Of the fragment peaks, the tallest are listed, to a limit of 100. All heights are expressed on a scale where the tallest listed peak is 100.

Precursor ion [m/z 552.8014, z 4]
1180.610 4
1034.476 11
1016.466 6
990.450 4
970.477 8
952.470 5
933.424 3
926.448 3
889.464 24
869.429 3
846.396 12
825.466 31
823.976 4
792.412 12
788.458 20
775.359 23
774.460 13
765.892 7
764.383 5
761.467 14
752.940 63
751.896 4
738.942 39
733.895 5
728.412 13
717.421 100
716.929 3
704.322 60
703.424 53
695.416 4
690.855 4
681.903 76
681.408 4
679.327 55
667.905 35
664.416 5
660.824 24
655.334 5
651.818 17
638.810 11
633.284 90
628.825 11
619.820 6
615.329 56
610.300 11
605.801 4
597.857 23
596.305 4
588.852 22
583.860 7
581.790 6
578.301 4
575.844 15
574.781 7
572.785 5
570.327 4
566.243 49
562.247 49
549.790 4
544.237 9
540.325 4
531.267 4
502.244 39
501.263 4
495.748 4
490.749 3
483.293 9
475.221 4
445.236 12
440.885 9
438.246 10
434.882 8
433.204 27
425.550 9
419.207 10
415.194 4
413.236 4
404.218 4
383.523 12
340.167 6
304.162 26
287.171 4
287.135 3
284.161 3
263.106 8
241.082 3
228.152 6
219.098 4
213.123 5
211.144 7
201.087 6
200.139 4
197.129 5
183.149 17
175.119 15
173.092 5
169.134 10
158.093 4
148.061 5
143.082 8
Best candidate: (ac)-AVAGAKRRAVATPAAAAAEEER
Confidence: 0.99
Other candidates: -
Modified residues: acetylation on the N-terminus
Mass error: -0.3 ppm
Explained intensity: 44%
Bonds covered: 11 of 21
From protein: Large neutral amino acids transporter small subunit 1 (Slc7a5, Q9Z127)
Taxon: Mus musculus
Measured neutral mass: 2207.176 Da
Order not shown by the fragments: A1-V2, G4-T12, P13-A14
Identified fragments: 143.08: internal AA; 158.09: y1-NH3; 173.09: internal AT; 175.12: y1; 200.14: internal AK; 201.09: internal AE; 213.12: b2; 284.16: b3; 287.14: y2-NH3; 304.16: y2; 415.19: y3-H2O; 433.20: y3; 544.24: y4-H2O; 562.25: y4; 588.85: b12-H2O^2; 597.86: b12^2; 633.28: y5; 681.90: b14^2; 704.32: y6; 717.42: b15^2; 752.94: b16^2; 775.36: y7; 788.46: b17^2; 823.98: b18^2; 846.40: y8

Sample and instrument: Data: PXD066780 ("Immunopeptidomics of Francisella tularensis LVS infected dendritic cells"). The peptides were not produced by a protease digestion step. The instrument used was Q Exactive.